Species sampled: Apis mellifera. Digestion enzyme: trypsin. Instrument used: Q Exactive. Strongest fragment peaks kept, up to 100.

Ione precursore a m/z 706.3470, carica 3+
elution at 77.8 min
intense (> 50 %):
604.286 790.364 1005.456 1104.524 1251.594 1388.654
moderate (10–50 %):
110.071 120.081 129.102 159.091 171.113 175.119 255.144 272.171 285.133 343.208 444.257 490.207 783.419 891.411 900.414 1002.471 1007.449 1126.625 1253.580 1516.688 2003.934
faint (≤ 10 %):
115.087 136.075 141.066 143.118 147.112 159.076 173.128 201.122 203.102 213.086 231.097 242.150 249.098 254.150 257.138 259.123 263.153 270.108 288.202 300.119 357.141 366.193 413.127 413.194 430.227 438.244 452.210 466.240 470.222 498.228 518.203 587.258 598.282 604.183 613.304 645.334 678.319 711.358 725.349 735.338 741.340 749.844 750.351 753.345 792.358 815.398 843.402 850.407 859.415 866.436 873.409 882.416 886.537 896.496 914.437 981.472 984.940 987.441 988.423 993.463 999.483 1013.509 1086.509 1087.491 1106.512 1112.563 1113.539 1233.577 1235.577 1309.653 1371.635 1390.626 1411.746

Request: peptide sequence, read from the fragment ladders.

Precursor: m/z 706.3470; charge: 3+; neutral mass: 2116.019 Da.

y-ion ladder, read starting at the C-terminus, from H2O plus a proton (19.018):
y1 175.119: +156.101 = R
y2 272.171: +97.052 = P
y3 343.208: +71.037 = A
y4 444.257: +101.049 = T
y5 604.286: +160.029 = C(+57.02)
y6 790.364: +186.078 = W
y7 891.411: +101.047 = T
y8 1005.456: +114.045 = N
y9 1104.524: +99.068 = V
y10 1251.594: +147.070 = F
y11 1388.654: +137.060 = H
y? 2003.934: +615.280 = residues not identified by this step
From the last y ion to the intact peptide (MH+): 113.09 = L/I

Beginning at a proton (1.007), read the b ions from the N-terminus:
b2 171.113: +170.106 = a gap, perhaps A + V, or G + L/I
b? 866.436: +695.323 = residues not identified by this step
b? 1013.509: +147.073 = F
b? 1112.563: +99.054 = V

Given the precursor mass, the b ion at 171.113 and the y ion at 2003.934 break bonds that are 57.01 apart: G
Given the precursor mass, the b ion at 171.113 and the y ion at 1388.654 break bonds that are 558.27 apart: residues not identified by this step

Combined: LG{558.27}HFVNTWC[Carbamidomethyl]TAPR. These steps give only the mass of each gap. Any L could be I.

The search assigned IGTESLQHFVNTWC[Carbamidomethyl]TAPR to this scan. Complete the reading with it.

- TESLQ: calculated 558.265, observed 558.27
Whole peptide: calculated 2116.016 Da, measured 2116.019.

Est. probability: 0.99
Fragment ions: 110.07 [imm H], 120.08 [imm F], 141.07 [internal GT-H2O], 143.12 [a2], 159.08 [internal GT], 159.09 [imm W], 171.11 [b2], 173.13 [internal SL-CO], 175.12 [y1], 201.12 [internal SL], 203.10 [internal TE-CO], 213.09 [internal TE-H2O], 231.10 [internal TE], 242.15 [internal LQ], 254.15 [b3-H2O], 255.14 [y2-NH3], 257.14 [internal HF-CO], 272.17 [y2], 285.13 [internal HF], 343.21 [y3], 413.19 [internal QHF], 444.26 [y4], 466.24 [internal SLQH], 470.22 [b5-H2O], 587.26 [y5-NH3], 604.29 [y5], 711.36 [b7-H2O], 749.84 [y12-H2O++], 750.35 [y12-NH3++], 790.36 [y6], 815.40 [y13++], 850.41 [y14-NH3++], 866.44 [b8], 873.41 [y7-H2O], 891.41 [y7], 987.44 [y8-H2O], 988.42 [y8-NH3], 993.46 [y17-H2O++], 1002.47 [y17++], 1005.46 [y8], 1013.51 [b9], 1086.51 [y9-H2O], 1087.49 [y9-NH3], 1104.52 [y9], 1112.56 [b10], 1233.58 [y10-H2O], 1251.59 [y10], 1309.65 [b12-H2O], 1371.64 [y11-NH3], 1388.65 [y11], 2003.93 [y17]